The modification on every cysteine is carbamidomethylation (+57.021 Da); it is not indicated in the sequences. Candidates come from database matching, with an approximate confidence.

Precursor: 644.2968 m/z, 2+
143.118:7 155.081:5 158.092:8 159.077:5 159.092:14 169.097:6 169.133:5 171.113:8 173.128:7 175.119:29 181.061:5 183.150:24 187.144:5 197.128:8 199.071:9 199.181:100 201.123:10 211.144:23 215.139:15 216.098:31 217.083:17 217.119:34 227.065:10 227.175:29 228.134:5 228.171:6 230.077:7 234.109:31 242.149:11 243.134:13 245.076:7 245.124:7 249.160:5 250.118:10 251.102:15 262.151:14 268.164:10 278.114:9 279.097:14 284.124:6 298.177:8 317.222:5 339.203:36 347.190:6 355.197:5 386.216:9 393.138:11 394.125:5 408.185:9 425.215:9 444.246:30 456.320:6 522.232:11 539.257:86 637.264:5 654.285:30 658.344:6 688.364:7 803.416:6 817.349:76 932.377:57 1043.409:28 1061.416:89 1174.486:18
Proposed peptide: LLEDYDNYSR
Match probability: 0.99
Mods: none; Calculated mass: 1286.5779 Da; Mass error: +0.9 ppm; Matched intensity: 63%; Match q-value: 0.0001; Order taken from the database: none
Ions assigned: {"158.092": "y1-NH3", "175.119": "y1", "199.181": "a2", "215.139": "internal-LE-CO", "217.083": "internal-ED-CO", "227.065": "internal-ED-H2O", "227.175": "b2", "230.077": "internal-DN", "243.134": "internal-LE", "245.076": "internal-ED", "245.124": "y2-NH3", "250.118": "internal-NY-CO", "251.102": "internal-YS", "262.151": "y2", "278.114": "internal-NY", "279.097": "internal-DY", "393.138": "internal-YDN", "394.125": "internal-DYD", "408.185": "y3-NH3", "425.215": "y3", "522.232": "y4-NH3", "539.257": "y4", "637.264": "y5-NH3", "654.285": "y5", "817.349": "y6", "932.377": "y7", "1043.409": "y8-H2O", "1061.416": "y8"}

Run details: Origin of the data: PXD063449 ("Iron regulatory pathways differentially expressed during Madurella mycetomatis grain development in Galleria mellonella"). The sample was prepared from Madurella mycetomatis. The sample: strain: MM55; material: mycelia; treatment: iron limitation; time: 7 days; medium: iron-deplete yeast nitrogen base with glucose and glutamine, pH 6.5; extract: SDS lysate, FASP tryptic digest. Digested with trypsin. Fragmentation by HCD; spectra measured on Q Exactive.